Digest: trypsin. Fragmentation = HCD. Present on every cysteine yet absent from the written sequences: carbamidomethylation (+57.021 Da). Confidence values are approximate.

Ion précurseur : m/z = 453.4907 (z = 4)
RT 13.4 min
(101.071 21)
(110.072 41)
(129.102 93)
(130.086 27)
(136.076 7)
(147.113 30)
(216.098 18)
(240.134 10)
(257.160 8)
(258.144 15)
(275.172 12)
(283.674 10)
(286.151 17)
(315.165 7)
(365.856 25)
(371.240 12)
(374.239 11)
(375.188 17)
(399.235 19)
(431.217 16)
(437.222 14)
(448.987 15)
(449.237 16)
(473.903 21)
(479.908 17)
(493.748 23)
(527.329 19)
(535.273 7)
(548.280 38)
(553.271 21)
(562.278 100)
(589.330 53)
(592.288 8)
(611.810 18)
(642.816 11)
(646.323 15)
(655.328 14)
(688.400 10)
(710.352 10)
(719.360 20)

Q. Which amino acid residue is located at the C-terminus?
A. Lysine (K).

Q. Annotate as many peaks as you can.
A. 147.11 y1 | 275.17 y2 | 374.24 y3 | 589.33 y5 | 688.40 y6 | 535.27 y9^2 | 592.29 y10^2 | 642.82 y11^2 | 286.15 b2 | 399.24 b3 | 527.33 b4 | 493.75 b8^2 | 562.28 b9^2 | 375.19 b9^3 | 611.81 b10^2 | 655.33 b11^2 | 437.22 b11^3 | 719.36 b12^2 | 479.91 b12^3 | 129.10 y1-H2O | 130.09 y1-NH3 | 257.16 y2-H2O | 258.14 y2-NH3 | 553.27 b9-H2O^2 | 646.32 b11-H2O^2 | 710.35 b12-H2O^2 | 371.24 a3 | 448.99 prec-H2O^4 | 449.24 prec-NH3^4 | 216.10 int. TN | 315.17 int. VSQ | 101.07 imm. Q | 110.07 imm. H

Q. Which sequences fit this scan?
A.
#1 RELKTNEDHVSQVQK: 99%

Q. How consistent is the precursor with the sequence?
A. Theoretical m/z 453.4906; mass error +0.2 ppm.

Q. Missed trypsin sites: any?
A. Yes, 2; the enzyme did not cut after R1 and K4.